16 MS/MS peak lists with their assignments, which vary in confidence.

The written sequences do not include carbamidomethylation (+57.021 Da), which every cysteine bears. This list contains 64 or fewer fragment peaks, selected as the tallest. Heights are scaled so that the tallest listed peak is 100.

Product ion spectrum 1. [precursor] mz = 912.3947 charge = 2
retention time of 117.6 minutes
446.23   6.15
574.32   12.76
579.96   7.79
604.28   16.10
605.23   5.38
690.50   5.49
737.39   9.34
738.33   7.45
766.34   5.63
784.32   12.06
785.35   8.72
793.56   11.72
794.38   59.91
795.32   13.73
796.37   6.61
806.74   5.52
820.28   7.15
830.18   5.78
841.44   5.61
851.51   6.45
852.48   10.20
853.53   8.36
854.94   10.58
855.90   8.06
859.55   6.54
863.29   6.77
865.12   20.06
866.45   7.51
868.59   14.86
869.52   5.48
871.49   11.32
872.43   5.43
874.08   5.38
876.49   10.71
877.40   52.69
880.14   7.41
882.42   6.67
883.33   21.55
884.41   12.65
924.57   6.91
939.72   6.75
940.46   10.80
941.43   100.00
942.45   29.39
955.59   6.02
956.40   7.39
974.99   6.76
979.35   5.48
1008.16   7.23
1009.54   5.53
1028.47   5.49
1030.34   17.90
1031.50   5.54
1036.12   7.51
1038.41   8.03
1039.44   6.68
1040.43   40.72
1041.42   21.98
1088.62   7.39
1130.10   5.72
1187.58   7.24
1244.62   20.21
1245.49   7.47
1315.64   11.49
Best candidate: DDDYAGFVFGYQSSSR[+10.0083] - 0.99
Error: +4.1 ppm
Fragment ions: 446.23 [y4], 574.32 [y5], 737.39 [y6], 766.34 [b7-H2O], 784.32 [b7], 794.38 [y7], 795.32 [y7 M+1], 854.94 [y15++], 883.33 [b8], 884.41 [b8 M+1], 941.43 [y8], 942.45 [y8 M+1], 1030.34 [b9], 1031.50 [b9 M+1], 1040.43 [y9], 1041.42 [y9 M+1], 1187.58 [y10], 1244.62 [y11], 1245.49 [y11 M+1], 1315.64 [y12]

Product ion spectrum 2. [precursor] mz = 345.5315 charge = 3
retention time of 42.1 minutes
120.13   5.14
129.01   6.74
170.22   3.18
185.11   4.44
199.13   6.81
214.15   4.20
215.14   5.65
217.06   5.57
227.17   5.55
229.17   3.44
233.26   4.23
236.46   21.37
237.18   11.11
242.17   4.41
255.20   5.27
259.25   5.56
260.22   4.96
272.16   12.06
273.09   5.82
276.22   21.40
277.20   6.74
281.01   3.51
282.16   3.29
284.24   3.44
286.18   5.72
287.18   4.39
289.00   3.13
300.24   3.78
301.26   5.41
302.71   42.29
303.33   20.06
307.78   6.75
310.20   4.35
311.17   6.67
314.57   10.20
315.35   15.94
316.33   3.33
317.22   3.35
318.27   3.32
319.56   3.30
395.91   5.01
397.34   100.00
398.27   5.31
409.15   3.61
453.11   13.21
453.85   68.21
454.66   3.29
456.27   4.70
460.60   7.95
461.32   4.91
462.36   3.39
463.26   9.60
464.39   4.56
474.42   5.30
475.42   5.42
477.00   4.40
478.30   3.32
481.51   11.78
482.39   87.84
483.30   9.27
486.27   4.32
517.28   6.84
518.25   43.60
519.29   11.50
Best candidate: AGIFQPHVR[+10.0083] - 0.99
Error: +2.9 ppm
Fragment ions: 120.13 [immonium F], 129.01 [b2], 185.11 [y1], 242.17 [b3], 284.24 [y2], 397.34 [y6++], 453.85 [y7++], 482.39 [y8++], 517.28 [b5], 518.25 [y4], 519.29 [y4 M+1]

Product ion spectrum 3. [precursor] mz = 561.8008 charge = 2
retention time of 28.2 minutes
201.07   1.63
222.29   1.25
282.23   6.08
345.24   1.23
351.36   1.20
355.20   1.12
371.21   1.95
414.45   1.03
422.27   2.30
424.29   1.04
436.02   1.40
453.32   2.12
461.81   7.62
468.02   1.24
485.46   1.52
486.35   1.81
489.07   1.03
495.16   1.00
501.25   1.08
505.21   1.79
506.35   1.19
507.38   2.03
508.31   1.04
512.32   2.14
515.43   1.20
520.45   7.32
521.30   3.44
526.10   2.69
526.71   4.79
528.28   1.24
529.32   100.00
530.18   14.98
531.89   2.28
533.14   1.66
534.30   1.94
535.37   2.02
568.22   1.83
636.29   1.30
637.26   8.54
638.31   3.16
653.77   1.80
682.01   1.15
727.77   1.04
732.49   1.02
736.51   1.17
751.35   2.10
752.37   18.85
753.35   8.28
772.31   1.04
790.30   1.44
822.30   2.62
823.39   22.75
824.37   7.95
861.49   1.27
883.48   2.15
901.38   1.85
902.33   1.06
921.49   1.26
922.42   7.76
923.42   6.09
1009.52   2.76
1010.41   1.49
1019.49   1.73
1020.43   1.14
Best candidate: LSVADSQAEAK[+4.0251] - 0.99
Error: +0.4 ppm
Fragment ions: 282.23 [b3-H2O], 422.27 [y4], 461.81 [y9++], 637.26 [y6], 638.31 [y6 M+1], 752.37 [y7], 753.35 [y7 M+1], 823.39 [y8], 824.37 [y8 M+1], 883.48 [b9-H2O], 922.42 [y9], 1009.52 [y10], 1010.41 [y10 M+1]

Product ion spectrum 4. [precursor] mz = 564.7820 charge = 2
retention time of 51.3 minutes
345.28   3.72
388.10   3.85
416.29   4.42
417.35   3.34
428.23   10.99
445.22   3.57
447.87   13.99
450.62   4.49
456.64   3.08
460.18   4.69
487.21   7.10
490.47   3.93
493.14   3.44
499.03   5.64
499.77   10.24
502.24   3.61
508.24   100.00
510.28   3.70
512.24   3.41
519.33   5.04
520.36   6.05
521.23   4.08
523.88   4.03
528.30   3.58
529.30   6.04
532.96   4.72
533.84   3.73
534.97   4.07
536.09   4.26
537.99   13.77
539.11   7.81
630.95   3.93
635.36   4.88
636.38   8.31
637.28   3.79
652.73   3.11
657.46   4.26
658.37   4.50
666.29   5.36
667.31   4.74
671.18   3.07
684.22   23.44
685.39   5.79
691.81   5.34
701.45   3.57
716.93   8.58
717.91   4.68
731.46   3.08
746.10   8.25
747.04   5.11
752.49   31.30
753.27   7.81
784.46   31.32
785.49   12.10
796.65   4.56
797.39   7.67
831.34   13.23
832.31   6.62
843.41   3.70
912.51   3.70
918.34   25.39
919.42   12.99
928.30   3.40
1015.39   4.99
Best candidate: LPSFQQSCR[+6.0201] - 0.99
Error: +0.5 ppm
Fragment ions: 428.23 [y3], 445.22 [b4], 508.24 [y8++], 666.29 [y5-H2O], 684.22 [y5], 685.39 [y5 M+1], 701.45 [b6], 831.34 [y6], 832.31 [y6 M+1], 918.34 [y7], 919.42 [y7 M+1], 1015.39 [y8]

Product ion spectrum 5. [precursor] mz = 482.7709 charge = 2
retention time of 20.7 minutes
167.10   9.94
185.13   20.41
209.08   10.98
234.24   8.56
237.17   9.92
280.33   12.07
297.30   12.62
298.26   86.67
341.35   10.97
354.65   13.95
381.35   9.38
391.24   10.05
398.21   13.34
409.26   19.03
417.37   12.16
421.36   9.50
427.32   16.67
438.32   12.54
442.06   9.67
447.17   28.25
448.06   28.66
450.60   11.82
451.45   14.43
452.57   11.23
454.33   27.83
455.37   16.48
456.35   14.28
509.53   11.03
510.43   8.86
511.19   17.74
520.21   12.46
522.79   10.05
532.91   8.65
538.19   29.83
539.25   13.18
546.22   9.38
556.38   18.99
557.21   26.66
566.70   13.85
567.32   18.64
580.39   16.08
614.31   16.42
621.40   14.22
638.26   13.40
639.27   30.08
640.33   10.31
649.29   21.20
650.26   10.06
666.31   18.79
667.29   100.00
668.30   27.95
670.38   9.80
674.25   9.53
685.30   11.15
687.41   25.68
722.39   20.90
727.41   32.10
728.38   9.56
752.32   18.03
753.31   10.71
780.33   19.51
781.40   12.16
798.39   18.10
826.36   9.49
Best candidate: R[+10.0083]LEEELR[+10.0083] - 0.40; else R[+10.0083]IEEEIR[+10.0083] - 0.40; else R[+10.0083]LEEEIR[+10.0083] - 0.15
Mass alone cannot separate the I and L versions.
Fragment ions (top candidate): 167.10 [y1-H2O], 185.13 [y1], 298.26 [y2], 381.35 [a3], 391.24 [b3-H2O], 409.26 [b3], 427.32 [y3], 556.38 [y4], 649.29 [b5-H2O], 667.29 [b5], 685.30 [y5], 780.33 [b6], 798.39 [y6]

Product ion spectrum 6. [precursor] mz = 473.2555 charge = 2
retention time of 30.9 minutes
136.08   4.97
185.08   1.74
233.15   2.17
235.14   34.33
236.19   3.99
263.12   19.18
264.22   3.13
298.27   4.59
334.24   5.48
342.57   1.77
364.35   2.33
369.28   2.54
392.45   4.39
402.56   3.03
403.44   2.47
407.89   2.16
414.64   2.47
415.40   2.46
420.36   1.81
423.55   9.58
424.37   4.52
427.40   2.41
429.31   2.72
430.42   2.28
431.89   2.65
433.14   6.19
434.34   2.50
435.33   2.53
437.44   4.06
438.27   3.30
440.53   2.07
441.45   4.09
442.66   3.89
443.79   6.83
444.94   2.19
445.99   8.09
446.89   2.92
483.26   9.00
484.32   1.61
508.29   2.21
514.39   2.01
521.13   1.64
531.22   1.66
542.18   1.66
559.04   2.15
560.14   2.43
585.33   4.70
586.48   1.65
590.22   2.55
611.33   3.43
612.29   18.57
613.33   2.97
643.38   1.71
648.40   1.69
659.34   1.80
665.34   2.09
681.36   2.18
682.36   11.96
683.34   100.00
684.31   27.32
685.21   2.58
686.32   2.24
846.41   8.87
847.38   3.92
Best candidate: VYAENAIR[+10.0083] - 0.99
Error: +1.0 ppm
Fragment ions: 136.08 [immonium Y], 185.08 [y1], 235.14 [a2], 263.12 [b2], 298.27 [y2], 334.24 [b3], 369.28 [y3], 423.55 [y7++], 483.26 [y4], 484.32 [y4 M+1], 560.14 [b5-NH3], 612.29 [y5], 613.33 [y5 M+1], 665.34 [y6-H2O], 683.34 [y6], 684.31 [y6 M+1], 846.41 [y7], 847.38 [y7 M+1]

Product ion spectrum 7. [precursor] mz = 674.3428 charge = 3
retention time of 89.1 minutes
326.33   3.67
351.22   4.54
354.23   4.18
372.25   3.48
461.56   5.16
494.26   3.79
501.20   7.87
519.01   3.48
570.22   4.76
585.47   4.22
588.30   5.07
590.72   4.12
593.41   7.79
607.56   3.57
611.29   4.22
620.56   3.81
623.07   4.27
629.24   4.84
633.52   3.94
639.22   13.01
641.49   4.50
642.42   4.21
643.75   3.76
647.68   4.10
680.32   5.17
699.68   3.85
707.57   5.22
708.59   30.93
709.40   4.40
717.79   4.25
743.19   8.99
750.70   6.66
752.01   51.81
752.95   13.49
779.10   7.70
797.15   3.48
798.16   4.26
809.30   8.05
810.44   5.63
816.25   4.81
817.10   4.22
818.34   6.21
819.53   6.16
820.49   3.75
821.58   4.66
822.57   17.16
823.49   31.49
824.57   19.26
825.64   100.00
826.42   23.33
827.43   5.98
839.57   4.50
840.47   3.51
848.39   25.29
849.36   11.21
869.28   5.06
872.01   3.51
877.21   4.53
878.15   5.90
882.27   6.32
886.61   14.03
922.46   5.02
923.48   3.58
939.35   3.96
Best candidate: GSGGLFSPSTAHVPDGALGQR[+10.0083] - 0.90
Error: +3.2 ppm
Fragment ions: 372.25 [b5], 611.29 [y6], 639.22 [b14-H2O++], 708.59 [y14++], 743.19 [y15-H2O++ or y15-NH3++], 752.01 [y15++], 823.49 [y8], 824.57 [y8 M+1], 825.64 [y16++], 922.46 [y9], 923.48 [y9 M+1]

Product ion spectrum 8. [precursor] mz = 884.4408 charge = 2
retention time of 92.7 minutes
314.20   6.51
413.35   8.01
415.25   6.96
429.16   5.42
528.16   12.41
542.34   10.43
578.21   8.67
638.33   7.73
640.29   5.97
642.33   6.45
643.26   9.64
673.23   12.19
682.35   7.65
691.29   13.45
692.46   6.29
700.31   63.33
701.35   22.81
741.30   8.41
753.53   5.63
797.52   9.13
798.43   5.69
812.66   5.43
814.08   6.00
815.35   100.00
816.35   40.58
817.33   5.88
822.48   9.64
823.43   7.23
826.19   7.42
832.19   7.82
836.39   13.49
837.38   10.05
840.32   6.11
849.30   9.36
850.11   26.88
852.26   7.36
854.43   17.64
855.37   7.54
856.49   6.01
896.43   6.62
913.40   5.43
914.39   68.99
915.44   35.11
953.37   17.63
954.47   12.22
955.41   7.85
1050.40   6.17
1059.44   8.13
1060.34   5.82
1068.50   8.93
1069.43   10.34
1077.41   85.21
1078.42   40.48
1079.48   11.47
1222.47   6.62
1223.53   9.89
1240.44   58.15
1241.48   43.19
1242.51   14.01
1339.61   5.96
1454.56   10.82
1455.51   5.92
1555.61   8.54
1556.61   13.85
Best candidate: VITDVYYVDGTEVER[+10.0083] - 0.99
Error: +3.9 ppm
Fragment ions: 413.35 [y3], 429.16 [b4], 528.16 [b5], 542.34 [y4], 643.26 [y5], 673.23 [b6-H2O], 682.35 [y6-H2O], 691.29 [b6], 692.46 [b6 M+1], 700.31 [y6], 701.35 [y6 M+1], 815.35 [y7], 816.35 [y7 M+1], 836.39 [b7-H2O], 854.43 [b7], 855.37 [b7 M+1], 896.43 [y8-H2O], 914.39 [y8], 915.44 [y8 M+1], 953.37 [b8], 954.47 [b8 M+1], 1050.40 [b9-H2O], 1059.44 [y9-H2O], 1068.50 [b9], 1077.41 [y9], 1078.42 [y9 M+1], 1222.47 [y10-H2O], 1223.53 [y10-NH3], 1240.44 [y10], 1241.48 [y10 M+1], 1339.61 [y11], 1454.56 [y12], 1455.51 [y12 M+1], 1555.61 [y13]

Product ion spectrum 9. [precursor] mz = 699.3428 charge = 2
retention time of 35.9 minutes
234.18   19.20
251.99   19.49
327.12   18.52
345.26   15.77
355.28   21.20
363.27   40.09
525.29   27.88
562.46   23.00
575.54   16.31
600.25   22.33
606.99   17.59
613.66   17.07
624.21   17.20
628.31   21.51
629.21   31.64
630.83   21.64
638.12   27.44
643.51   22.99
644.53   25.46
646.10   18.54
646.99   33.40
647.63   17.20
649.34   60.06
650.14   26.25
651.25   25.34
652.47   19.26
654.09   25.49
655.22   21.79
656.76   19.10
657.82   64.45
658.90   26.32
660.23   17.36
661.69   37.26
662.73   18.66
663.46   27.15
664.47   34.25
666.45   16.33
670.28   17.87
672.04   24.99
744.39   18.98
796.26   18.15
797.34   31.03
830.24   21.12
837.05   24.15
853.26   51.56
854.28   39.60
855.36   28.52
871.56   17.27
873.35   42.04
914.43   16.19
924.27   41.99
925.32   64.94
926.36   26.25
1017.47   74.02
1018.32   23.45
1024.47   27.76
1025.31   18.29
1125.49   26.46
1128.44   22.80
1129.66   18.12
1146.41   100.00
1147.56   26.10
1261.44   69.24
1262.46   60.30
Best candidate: K[+8.0142]DEGSYSLEEPK[+8.0142] - 0.98
Error: +1.3 ppm
Fragment ions: 234.18 [y2-H2O or b2-H2O], 251.99 [b2 or y2], 525.29 [b5], 660.23 [a6], 670.28 [b6-H2O], 873.35 [y7], 1017.47 [y9], 1018.32 [y9 M+1], 1128.44 [b10-H2O or y10-H2O], 1146.41 [y10], 1147.56 [y10 M+1], 1261.44 [y11], 1262.46 [y11 M+1]

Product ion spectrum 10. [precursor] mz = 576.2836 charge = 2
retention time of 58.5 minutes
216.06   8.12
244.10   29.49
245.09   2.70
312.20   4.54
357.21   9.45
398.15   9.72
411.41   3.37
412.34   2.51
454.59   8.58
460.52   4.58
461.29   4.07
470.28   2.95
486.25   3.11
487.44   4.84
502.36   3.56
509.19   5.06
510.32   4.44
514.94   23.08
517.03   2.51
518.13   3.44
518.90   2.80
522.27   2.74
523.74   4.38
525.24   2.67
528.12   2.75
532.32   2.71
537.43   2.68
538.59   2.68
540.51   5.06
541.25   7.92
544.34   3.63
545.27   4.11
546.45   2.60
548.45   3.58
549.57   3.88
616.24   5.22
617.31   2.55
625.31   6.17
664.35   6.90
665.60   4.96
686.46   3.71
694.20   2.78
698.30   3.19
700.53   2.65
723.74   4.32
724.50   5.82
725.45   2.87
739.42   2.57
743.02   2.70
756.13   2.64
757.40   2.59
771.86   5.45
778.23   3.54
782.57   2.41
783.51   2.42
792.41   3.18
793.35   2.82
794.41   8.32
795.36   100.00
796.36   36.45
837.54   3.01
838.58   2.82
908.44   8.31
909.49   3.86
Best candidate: GWIPGNEENK[+8.0142] - 0.98
Error: +2.4 ppm
Fragment ions: 216.06 [a2], 244.10 [b2], 357.21 [b3], 398.15 [y3], 454.59 [y8++], 509.19 [y4-H2O], 625.31 [b6], 698.30 [y6], 795.36 [y7], 796.36 [y7 M+1], 908.44 [y8], 909.49 [y8 M+1]

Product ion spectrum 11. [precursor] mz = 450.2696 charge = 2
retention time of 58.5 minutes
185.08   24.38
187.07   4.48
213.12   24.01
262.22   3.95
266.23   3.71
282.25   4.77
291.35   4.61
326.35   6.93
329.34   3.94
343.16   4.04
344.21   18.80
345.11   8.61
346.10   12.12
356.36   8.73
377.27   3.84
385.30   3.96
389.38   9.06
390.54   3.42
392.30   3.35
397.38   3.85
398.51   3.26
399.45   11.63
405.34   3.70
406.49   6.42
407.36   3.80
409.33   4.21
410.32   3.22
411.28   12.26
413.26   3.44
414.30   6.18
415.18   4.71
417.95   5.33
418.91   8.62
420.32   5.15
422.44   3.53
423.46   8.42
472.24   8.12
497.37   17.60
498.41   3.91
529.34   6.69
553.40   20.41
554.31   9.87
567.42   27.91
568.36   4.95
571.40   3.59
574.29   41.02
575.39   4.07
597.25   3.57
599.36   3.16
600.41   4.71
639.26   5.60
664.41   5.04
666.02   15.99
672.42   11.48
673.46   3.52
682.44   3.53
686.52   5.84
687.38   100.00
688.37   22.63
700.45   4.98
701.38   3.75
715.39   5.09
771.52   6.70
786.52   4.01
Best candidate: LVLYETR[+6.0201] - 0.99
Error: +3.0 ppm
Fragment ions: 185.08 [a2], 213.12 [b2], 282.25 [y2], 326.35 [b3], 344.21 [y5++], 411.28 [y3], 574.29 [y4], 575.39 [y4 M+1], 600.41 [b5-H2O], 687.38 [y5], 688.37 [y5 M+1], 786.52 [y6]

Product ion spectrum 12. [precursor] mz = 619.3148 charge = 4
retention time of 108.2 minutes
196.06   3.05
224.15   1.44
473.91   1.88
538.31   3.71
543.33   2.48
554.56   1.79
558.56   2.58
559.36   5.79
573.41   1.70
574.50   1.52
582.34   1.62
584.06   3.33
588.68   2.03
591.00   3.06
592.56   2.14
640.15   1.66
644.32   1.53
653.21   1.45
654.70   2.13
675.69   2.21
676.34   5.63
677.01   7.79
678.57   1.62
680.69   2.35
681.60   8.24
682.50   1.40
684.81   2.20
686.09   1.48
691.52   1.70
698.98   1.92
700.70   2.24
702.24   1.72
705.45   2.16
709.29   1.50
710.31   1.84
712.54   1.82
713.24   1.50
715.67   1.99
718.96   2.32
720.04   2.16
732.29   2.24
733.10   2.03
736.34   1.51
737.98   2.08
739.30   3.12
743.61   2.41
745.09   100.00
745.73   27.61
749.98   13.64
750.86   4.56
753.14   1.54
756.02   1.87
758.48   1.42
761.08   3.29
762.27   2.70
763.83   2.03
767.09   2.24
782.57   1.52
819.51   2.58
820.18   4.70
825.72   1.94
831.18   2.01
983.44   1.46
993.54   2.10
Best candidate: none found

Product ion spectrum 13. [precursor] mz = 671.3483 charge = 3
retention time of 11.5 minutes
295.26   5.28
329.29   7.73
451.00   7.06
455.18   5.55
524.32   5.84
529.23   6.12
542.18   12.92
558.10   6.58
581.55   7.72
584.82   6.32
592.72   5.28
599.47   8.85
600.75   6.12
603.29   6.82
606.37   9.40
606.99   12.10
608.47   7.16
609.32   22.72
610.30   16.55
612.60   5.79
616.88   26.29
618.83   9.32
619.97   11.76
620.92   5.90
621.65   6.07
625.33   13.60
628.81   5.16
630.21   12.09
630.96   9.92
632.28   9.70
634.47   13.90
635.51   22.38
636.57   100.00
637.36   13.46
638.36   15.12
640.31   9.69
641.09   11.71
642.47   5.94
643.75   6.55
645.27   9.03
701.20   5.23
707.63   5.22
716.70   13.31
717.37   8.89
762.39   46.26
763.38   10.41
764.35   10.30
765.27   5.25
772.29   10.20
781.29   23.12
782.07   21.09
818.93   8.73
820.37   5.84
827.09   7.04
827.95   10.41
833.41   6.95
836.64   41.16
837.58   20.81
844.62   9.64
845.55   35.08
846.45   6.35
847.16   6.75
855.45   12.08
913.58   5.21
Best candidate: VSK[+8.0142]QEEASGGPTAPK[+8.0142]AESGR[+10.0083] - 0.90
Error: +2.5 ppm
Fragment ions: 295.26 [a3], 329.29 [y3], 529.23 [y5], 616.88 [y13++ or b13-H2O++], 762.39 [y7], 781.29 [y16++], 836.64 [y17-H2O++], 845.55 [y17++], 913.58 [y18++]

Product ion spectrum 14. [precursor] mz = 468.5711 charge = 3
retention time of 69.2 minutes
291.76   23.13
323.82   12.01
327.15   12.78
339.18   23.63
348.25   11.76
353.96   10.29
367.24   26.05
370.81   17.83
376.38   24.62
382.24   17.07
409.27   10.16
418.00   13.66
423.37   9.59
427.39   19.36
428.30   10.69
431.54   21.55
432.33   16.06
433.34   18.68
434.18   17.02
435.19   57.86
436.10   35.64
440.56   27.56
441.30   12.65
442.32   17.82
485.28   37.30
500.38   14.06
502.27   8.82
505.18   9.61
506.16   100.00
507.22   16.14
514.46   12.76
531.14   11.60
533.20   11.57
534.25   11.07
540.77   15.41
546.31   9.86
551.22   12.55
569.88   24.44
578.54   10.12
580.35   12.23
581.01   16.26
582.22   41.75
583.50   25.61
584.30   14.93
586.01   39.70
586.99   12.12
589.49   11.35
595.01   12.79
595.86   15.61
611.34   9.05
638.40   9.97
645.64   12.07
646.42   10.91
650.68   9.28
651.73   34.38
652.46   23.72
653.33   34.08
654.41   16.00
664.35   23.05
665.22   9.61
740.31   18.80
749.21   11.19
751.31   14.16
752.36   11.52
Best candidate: AHSPASLSFASYR[+10.0083] - 0.99
Error: +3.3 ppm
Fragment ions: 348.25 [y2], 370.81 [y6++], 376.38 [b8++], 427.39 [y7++], 435.19 [y3], 485.28 [b10++], 506.16 [y4 or y9++], 551.22 [b6], 653.33 [y5], 654.41 [y5 M+1], 664.35 [b7], 665.22 [b7 M+1], 740.31 [y6], 751.31 [b8]

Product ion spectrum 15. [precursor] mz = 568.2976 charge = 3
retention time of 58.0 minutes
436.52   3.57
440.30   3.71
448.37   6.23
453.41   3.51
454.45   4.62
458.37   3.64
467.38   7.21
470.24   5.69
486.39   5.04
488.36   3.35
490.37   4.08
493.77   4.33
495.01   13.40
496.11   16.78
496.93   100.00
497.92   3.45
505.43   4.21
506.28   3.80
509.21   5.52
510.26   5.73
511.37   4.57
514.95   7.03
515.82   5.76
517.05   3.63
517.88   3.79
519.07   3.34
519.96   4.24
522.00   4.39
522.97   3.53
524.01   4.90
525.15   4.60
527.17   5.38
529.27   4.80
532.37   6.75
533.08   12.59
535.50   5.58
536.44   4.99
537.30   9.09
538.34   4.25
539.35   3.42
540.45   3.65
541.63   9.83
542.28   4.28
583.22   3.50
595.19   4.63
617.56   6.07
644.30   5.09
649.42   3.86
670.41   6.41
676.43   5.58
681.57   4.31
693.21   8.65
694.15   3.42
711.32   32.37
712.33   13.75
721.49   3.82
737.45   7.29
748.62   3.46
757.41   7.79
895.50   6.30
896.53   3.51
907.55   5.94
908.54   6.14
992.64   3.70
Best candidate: AHSTGEQPPQLSLATR[+10.0083] - 0.90
Error: +2.1 ppm
Fragment ions: 470.24 [y4], 496.93 [y9++], 583.22 [b6], 670.41 [y6], 693.21 [b7-H2O], 694.15 [b7-H2O M+1], 711.32 [b7], 712.33 [b7 M+1], 895.50 [y8], 896.53 [y8 M+1], 992.64 [y9]

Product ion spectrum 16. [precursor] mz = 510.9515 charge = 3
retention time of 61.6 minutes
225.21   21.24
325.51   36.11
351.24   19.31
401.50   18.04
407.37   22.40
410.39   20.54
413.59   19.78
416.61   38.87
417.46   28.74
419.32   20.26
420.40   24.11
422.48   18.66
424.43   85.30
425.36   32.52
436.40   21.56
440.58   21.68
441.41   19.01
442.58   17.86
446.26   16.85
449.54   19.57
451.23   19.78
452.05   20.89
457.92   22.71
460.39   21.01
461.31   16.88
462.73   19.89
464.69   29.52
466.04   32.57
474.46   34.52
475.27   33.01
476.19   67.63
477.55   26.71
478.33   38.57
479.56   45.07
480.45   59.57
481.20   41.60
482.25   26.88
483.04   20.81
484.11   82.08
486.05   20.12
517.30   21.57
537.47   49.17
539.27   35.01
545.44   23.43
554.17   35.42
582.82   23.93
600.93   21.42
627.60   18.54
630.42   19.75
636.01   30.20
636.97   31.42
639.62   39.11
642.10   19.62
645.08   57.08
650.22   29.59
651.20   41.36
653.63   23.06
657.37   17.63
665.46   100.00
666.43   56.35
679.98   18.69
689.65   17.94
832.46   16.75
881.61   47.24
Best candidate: SHPSLQSEQIGIVK[+8.0142] - 0.99
Error: +2.2 ppm
Fragment ions: 225.21 [b2], 407.37 [y4-NH3], 424.43 [y4], 425.36 [y4 M+1], 537.47 [y5], 554.17 [b10++], 582.82 [b11++], 639.62 [b12++], 650.22 [b6], 665.46 [y6], 666.43 [y6 M+1], 881.61 [y8]

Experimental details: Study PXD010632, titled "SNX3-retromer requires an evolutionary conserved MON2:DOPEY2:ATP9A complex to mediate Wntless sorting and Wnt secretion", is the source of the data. Source organism: Homo sapiens. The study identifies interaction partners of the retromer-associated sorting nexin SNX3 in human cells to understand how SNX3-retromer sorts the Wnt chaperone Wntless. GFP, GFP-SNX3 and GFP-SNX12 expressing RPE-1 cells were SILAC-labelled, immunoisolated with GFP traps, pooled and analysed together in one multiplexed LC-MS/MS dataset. Sample details: strain: RPE-1; material: cell lysate; extract: GFP nanotrap immunoprecipitation; silac channels: GFP (light), GFP-SNX3 (medium), GFP-SNX12 (heavy). The proteins had been digested by trypsin. Note that the data were acquired on LTQ Orbitrap Velos with CID fragmentation. MS2 resolution: low (0.5 m/z tolerance).